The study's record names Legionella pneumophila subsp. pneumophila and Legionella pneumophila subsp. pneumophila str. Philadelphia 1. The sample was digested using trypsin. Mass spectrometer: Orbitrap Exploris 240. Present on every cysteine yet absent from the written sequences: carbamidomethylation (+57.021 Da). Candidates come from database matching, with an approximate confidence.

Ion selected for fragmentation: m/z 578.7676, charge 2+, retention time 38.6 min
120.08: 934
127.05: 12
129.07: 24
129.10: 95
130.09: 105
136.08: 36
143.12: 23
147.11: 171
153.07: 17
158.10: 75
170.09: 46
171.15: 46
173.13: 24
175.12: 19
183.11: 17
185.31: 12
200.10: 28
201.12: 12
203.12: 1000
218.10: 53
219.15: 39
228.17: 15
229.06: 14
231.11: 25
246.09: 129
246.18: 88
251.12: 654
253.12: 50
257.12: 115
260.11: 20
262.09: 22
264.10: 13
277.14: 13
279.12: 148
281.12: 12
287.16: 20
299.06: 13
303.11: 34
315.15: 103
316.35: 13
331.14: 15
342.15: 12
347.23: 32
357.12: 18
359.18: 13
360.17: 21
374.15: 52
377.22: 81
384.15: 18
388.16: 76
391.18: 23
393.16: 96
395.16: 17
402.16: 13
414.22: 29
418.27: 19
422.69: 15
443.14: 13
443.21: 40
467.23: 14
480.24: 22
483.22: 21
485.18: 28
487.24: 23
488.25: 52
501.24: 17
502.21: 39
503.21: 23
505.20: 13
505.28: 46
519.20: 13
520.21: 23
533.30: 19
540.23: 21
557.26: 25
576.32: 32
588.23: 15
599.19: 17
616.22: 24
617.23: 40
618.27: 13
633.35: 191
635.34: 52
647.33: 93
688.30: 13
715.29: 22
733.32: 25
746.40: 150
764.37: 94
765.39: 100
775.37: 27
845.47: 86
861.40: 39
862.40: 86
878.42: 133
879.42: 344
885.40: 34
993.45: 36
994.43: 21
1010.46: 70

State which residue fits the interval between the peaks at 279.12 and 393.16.
Taking the difference yields 114.04, in agreement with asparagine (N), residue mass 114.04.

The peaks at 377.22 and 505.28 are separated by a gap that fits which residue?
It works out to 128.06, which fits glutamine (Q) (residue mass 128.06).

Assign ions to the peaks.
  147.11 y1 +K
  246.18 y2 +V
  377.22 y3 +M
  505.28 y4 +Q
  576.32 y5 +A
  633.35 y6 +G
  764.37 y7 +M
  878.42 y8 +N
  279.12 b2 +FM
  393.16 b3 +N
  129.10 y1-H2O
  130.09 y1-NH3
  228.17 y2-H2O
  488.25 y4-NH3
  861.40 y8-NH3
  251.12 a2
  129.07 int. GA
  200.10 int. AQ
  218.10 int. MN-CO
  231.11 int. MV
  246.09 int. MN
  257.12 int. GAQ
  260.11 int. QM
  303.11 int. NMG
  331.14 int. AQM
  359.18 int. QMV
  374.15 int. NMGA
  388.16 int. MGAQ
  120.08 immonium F

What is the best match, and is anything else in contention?
FMNMGAQMVK
Estimated confidence: 99%

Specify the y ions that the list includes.
y1, y2, y3, y4, y5, y6, y7 and y8.

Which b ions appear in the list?
b2 and b3.